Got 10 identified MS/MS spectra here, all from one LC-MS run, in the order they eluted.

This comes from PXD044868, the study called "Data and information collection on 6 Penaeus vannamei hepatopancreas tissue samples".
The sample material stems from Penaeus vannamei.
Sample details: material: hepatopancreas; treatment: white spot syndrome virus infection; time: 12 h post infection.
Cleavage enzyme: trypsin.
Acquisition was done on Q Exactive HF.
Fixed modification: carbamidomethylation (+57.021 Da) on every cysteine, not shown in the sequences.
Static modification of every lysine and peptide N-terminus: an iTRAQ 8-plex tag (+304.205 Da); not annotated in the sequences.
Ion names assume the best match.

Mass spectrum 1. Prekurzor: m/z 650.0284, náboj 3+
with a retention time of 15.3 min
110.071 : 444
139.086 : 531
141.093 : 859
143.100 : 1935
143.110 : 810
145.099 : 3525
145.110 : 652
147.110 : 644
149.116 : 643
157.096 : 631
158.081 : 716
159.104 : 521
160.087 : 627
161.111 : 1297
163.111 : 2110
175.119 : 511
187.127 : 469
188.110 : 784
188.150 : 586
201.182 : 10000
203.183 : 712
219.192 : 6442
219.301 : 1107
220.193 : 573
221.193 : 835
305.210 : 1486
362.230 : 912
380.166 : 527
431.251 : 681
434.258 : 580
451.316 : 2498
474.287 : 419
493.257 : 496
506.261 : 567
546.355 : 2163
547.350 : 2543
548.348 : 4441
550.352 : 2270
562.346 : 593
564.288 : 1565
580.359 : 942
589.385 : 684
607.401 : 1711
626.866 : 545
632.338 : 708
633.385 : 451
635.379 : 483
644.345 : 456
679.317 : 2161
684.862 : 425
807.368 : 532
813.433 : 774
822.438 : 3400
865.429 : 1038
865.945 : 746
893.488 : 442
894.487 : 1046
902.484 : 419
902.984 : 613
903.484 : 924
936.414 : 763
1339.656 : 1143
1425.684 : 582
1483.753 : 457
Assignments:
451.32  y1 +K
580.36  y2 +E
635.38  y5++ +QEK
362.23  b1 +G
564.29  b3 +SD
679.32  b4 +D
807.37  b5 +Q
936.41  b6 +E
684.86  b7++ +K
562.35  y2-H2O
626.87  y5-NH3++
431.25  b2-H2O
644.35  precursor-NH3+++
305.21  cleaved tag
Interpretation: GSDDQEKEK - confident, 99%

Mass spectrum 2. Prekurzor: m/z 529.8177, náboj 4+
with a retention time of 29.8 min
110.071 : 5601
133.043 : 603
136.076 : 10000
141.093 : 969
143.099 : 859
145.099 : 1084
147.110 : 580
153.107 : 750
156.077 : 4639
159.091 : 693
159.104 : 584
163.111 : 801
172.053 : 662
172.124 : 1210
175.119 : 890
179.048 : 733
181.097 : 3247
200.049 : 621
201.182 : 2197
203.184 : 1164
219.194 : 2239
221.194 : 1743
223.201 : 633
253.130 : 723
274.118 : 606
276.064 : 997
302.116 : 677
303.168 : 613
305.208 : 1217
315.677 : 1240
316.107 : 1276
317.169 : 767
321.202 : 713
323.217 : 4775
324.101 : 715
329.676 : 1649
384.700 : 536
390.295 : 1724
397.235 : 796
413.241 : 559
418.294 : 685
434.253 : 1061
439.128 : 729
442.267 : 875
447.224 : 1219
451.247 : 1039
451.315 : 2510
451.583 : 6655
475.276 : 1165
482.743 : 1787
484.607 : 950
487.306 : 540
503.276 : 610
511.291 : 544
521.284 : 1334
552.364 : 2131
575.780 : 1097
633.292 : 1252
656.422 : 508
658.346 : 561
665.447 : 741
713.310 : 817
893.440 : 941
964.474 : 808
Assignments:
451.32  y1 +K
552.36  y2 +T
665.45  y3 +I
656.42  y6++ +KDV
434.25  b1 +E
521.28  b2 +S
658.35  b3 +H
329.68  b3++
413.24  b5+++ +FK
451.58  b6+++ +D
484.61  b7+++ +V
503.28  b2-H2O
110.07  imm(H)
Interpretation: ESHFKDVITK - confident, 99%

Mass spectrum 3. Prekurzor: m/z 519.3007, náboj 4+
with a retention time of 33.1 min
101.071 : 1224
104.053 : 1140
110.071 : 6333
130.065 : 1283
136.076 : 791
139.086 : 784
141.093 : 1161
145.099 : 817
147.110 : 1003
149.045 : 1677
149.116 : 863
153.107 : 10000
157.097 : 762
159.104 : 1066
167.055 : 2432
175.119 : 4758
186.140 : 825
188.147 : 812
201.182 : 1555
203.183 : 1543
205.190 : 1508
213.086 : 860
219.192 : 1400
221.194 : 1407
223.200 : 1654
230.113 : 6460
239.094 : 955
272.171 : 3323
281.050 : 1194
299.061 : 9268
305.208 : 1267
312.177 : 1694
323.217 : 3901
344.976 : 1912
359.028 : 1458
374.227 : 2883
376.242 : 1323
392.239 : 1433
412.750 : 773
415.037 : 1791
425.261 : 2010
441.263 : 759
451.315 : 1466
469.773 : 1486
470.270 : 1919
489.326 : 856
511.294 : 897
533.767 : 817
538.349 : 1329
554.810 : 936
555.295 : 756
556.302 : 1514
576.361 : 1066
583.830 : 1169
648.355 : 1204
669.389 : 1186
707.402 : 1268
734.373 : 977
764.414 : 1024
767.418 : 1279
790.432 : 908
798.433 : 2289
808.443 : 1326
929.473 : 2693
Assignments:
451.32  y1 +K
538.35  y2 +S
470.27  b5++
583.83  b7++ +IN
648.36  b8++ +E
101.07  imm(Q)
110.07  imm(H)
Interpretation: QLQHQINEIQSK - probable, 90%

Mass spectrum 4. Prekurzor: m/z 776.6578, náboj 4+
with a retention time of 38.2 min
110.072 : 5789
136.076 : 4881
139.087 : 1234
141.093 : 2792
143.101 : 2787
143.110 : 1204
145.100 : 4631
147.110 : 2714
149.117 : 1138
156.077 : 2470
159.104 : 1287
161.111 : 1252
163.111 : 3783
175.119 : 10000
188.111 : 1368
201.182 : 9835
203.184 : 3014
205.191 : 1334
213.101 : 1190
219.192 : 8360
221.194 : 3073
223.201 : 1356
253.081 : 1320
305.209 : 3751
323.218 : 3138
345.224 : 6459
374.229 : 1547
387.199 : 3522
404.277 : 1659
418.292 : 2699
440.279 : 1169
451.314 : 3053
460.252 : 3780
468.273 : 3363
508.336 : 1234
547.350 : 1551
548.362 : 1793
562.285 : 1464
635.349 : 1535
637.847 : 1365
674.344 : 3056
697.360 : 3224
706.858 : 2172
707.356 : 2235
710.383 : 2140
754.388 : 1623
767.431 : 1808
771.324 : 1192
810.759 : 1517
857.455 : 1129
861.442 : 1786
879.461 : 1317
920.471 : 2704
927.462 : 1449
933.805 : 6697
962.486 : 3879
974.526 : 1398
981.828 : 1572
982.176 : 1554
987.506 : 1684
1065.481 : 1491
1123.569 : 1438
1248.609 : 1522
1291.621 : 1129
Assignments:
175.12  y1 +R
345.22  y3 +VA
460.25  y4 +D
674.34  y6 +VD
1065.48  y9 +FED
879.46  y21+++
468.27  b1 +Y
710.38  b4 +GGQ
857.46  b5 +F
697.36  b10++
754.39  b11++ +N
810.76  b16+++
920.47  b19+++ +VDD
440.28  a1
136.08  imm(Y)
Interpretation: YGGQFPARPDNVKFEDVDDVAR - probable, 90%

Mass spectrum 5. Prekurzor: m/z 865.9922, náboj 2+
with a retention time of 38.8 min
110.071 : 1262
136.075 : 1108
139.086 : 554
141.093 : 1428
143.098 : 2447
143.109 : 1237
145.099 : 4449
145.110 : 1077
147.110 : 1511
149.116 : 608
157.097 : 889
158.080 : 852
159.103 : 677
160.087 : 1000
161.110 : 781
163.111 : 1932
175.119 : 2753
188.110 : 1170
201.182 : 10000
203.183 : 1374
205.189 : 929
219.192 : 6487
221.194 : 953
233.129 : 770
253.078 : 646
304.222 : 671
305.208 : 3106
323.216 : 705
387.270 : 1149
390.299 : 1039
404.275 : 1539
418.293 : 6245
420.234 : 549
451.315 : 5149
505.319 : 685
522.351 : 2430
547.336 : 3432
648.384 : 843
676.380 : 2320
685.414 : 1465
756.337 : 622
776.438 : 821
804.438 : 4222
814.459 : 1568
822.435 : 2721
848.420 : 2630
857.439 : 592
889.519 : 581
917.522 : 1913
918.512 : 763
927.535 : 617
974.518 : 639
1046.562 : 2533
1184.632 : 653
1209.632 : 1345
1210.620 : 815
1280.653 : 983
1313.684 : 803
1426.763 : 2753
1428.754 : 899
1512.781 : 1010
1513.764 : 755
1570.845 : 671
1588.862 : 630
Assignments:
451.32  y1 +K
522.35  y2 +A
685.41  y3 +Y
814.46  y4 +E
927.54  y5 +I
1184.63  y7 +EQ
1313.68  y8 +E
418.29  b1 +L
547.34  b2 +E
676.38  b3 +E
804.44  b4 +Q
917.52  b5 +I
1046.56  b6 +E
1209.63  b7 +Y
1280.65  b8 +A
505.32  y2-NH3
390.30  a1
648.38  a3
776.44  a4
889.52  a5
136.08  imm(Y)
Interpretation: LEEQIEYAK - confident, 99%

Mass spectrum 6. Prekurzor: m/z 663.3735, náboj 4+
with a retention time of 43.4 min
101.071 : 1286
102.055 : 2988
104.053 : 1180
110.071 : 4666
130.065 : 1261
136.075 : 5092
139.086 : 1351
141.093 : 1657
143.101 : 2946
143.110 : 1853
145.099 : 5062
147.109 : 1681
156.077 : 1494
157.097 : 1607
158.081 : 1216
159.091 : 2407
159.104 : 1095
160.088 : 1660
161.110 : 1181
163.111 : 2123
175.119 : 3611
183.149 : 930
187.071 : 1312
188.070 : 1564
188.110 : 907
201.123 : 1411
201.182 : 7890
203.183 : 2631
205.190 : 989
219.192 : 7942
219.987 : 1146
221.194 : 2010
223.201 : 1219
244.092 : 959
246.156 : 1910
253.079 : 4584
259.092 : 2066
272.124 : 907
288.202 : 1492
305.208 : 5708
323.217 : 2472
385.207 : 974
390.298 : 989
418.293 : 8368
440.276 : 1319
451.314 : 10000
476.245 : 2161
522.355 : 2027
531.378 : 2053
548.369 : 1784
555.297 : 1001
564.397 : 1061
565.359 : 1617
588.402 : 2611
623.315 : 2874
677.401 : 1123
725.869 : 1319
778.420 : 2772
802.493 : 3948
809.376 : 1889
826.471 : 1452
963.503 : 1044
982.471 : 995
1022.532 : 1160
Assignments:
451.31  y1 +K
522.36  y2 +A
418.29  b1 +I
531.38  b2 +I
588.40  b3 +G
802.49  b5 +VD
390.30  a1
272.12  int GVD
385.21  int IGVD
102.06  imm(E)
104.05  imm(M)
305.21  cleaved tag
Interpretation: IIGVDINEDKFEM(ox)AK - probable, 90%

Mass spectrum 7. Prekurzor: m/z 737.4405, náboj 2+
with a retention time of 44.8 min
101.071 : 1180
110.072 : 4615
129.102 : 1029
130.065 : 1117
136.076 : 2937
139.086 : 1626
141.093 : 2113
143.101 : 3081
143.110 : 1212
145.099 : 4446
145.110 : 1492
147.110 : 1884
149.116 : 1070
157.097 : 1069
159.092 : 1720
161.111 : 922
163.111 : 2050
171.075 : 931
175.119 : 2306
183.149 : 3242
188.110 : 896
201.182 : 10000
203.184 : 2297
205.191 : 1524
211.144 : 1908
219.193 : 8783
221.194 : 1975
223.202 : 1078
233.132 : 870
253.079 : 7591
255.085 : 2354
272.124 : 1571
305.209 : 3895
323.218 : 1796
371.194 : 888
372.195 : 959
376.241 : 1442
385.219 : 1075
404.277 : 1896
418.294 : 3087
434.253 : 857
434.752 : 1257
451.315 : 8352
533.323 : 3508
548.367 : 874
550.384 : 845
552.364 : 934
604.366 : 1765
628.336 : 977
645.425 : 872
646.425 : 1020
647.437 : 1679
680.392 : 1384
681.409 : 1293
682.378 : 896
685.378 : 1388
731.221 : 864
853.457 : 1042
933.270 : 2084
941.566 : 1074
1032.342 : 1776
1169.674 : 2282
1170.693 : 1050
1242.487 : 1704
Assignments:
451.32  y1 +K
552.36  y2 +T
681.41  y3 +E
941.57  y5 +FI
418.29  b1 +L
533.32  b2 +D
680.39  b3 +F
Interpretation: LDFIETK - probable, 90%

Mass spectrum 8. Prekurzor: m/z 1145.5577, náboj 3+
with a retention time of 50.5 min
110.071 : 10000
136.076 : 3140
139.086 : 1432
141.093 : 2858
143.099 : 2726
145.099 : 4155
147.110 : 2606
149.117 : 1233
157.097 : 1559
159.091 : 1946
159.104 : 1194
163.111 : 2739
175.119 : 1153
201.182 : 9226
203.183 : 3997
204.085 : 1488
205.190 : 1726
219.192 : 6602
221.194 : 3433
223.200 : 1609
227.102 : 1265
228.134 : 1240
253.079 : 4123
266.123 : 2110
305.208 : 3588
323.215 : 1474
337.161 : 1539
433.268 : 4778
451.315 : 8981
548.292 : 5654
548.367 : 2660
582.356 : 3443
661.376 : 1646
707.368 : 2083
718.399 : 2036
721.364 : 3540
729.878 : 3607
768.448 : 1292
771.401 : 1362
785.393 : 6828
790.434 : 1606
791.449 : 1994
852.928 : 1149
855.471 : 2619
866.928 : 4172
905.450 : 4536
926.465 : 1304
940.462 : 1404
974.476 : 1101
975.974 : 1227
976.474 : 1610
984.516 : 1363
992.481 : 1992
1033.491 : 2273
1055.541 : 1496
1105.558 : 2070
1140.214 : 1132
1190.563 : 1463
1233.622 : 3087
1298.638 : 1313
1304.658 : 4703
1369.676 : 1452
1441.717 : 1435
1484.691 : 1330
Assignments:
451.32  y1 +K
582.36  y2 +M
768.45  y3 +W
855.47  y4 +S
984.52  y5 +E
1055.54  y6 +A
1298.64  y8 +NE
1369.68  y9 +A
1484.69  y10 +D
433.27  b1 +Q
548.29  b2 +D
661.38  b3 +L
790.43  b4 +E
905.45  b5 +D
992.48  b6 +S
1105.56  b7 +L
1233.62  b8 +Q
1304.66  b9 +A
1441.72  b10 +H
721.36  b10++
785.39  b11++ +Q
866.93  b12++ +Y
940.46  b13++ +F
975.97  b14++ +A
1033.49  b15++ +D
1190.56  b18++ +ANE
974.48  b6-H2O
266.12  int HQ
337.16  int QAH
110.07  imm(H)
136.08  imm(Y)
159.09  imm(W)
976.47  b14++ M+1
Interpretation: QDLEDSLQAHQYFADANEAESWMK - confident, 99%

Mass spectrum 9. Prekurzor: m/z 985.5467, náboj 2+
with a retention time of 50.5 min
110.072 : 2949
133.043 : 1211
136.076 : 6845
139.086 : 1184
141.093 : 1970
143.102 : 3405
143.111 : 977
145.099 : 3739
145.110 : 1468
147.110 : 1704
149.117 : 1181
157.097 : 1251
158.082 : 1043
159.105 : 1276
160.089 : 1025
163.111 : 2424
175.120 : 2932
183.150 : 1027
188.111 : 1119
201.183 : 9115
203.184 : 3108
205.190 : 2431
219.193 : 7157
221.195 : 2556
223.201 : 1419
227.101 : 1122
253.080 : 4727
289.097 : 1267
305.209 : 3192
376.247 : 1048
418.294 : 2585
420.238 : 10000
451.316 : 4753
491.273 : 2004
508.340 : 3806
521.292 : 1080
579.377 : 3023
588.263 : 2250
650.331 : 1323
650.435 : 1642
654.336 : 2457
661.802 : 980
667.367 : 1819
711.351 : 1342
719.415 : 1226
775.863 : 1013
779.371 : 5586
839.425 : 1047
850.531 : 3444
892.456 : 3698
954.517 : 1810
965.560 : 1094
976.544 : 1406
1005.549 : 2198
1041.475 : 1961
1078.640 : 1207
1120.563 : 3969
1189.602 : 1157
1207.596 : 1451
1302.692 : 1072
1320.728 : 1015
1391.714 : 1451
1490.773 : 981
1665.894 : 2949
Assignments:
451.32  y1 +K
508.34  y2 +G
579.38  y3 +A
850.53  y6 +SLA
965.56  y7 +D
1078.64  y8 +L
420.24  b1 +D
521.29  b2 +T
650.33  b3 +E
779.37  b4 +E
892.46  b5 +I
1005.55  b6 +L
1120.56  b7 +D
1207.60  b8 +S
1391.71  b10 +LA
1189.60  b8-H2O
1302.69  b9-H2O
976.54  precursor-H2O++
Interpretation: DTEEILDSLAAGK - confident, 99%

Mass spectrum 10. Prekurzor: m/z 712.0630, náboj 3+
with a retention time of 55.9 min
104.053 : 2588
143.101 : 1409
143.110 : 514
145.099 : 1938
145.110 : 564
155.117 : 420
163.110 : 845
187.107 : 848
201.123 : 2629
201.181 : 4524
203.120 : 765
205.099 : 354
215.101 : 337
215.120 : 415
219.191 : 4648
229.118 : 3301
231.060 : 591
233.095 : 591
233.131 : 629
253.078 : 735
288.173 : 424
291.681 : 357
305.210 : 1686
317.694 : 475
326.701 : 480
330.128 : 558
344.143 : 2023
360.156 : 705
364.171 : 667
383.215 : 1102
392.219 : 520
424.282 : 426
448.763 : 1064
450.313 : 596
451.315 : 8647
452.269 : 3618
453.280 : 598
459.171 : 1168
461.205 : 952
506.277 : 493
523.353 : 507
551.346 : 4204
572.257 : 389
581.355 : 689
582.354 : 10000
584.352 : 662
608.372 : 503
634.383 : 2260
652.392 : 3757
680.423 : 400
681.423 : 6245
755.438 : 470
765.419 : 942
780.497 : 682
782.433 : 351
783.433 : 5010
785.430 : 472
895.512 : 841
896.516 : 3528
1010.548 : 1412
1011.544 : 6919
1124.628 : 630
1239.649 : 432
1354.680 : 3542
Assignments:
451.32  y1 +K
582.35  y2 +M
291.68  y2++
681.42  y3 +V
780.50  y4 +V
895.51  y5 +D
1010.55  y6 +D
551.35  b2 +FV
652.39  b3 +T
783.43  b4 +M
896.52  b5 +I
1011.54  b6 +D
1124.63  b7 +I
1239.65  b8 +D
1354.68  b9 +D
634.38  b3-H2O
765.42  b4-H2O
424.28  a1
523.35  a2
755.44  a4
187.11  int DV-CO
201.12  int VT
205.10  int TM-CO
215.10  int DV
229.12  int ID
231.06  int DD
233.10  int TM
330.13  int DDV
344.14  int DID
360.16  int MID
459.17  int DIDD
461.21  int TMID
104.05  imm(M)
305.21  cleaved tag
Interpretation: FVTMIDIDDVVMK - confident, 99%